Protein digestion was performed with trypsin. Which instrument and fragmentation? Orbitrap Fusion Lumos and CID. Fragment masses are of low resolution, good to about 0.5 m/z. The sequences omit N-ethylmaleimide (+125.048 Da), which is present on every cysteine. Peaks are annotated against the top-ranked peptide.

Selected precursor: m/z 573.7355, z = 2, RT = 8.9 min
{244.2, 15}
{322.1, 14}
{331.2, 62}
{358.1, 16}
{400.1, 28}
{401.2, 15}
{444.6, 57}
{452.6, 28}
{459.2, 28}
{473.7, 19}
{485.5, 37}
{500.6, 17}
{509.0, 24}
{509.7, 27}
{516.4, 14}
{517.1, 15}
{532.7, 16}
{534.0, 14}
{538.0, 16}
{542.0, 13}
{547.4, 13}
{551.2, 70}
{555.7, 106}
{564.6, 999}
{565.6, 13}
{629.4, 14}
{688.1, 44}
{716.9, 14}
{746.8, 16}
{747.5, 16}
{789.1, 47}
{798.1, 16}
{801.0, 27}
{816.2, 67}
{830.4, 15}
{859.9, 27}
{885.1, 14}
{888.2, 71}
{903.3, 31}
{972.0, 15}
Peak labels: 444.6 [y7²⁺], 459.2 [y3], 509.0 [y8²⁺], 555.7 [b4-H2O], 564.6 [precursor-H2O²⁺], 688.1 [b6], 888.2 [y7]
Sequence: EESCGGHFR (confidence 99%)
Intensity explained: 63% | Bonds covered: 3 of 8